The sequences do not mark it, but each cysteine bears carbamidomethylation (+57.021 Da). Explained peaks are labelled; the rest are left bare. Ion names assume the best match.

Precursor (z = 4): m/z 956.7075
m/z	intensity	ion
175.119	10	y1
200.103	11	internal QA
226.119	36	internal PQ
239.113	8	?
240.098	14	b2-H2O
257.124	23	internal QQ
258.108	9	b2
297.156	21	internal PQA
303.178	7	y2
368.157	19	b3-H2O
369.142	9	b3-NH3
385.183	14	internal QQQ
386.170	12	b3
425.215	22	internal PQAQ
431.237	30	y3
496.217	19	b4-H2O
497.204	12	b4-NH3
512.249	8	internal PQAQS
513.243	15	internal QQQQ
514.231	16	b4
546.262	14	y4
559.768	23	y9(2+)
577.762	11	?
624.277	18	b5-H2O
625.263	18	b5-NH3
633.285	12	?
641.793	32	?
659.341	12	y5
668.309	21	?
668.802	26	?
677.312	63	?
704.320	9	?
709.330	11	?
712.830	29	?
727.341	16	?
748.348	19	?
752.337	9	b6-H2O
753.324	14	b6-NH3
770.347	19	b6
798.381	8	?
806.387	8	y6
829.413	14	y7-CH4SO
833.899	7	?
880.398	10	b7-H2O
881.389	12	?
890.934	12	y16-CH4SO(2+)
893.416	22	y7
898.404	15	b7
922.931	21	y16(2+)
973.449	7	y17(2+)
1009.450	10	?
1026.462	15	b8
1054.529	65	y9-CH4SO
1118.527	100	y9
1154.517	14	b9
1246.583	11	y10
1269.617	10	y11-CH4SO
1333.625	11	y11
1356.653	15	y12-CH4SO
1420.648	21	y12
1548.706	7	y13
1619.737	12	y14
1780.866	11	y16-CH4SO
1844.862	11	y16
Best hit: QEQQQQQQQQAAAVAAAATPQAQSSQPQSM[Oxidation]LDQQR (very high)
PTMs: oxidation on M30 | Explained intensity: 74% | Bonds covered: 22 of 34 | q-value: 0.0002 | Protein's organism: Homo sapiens | Precursor neutral mass: 3822.801 Da

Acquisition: The sample is from Homo sapiens. Myc-BRD4 immunoprecipitated from transfected HEK293T, SDS-PAGE band excised, in-gel trypsin digestion; nanoLC C18 (50 cm) 180 min gradient on Orbitrap Fusion Lumos, DDA with alternating HCD/ETD. Sample details: strain: HEK293T; material: Myc-BRD4 immunoprecipitate gel band; genotype: overexpression of Myc-BRD4. The proteins underwent trypsin digestion. MS/MS on Orbitrap Fusion Lumos, fragmentation by HCD.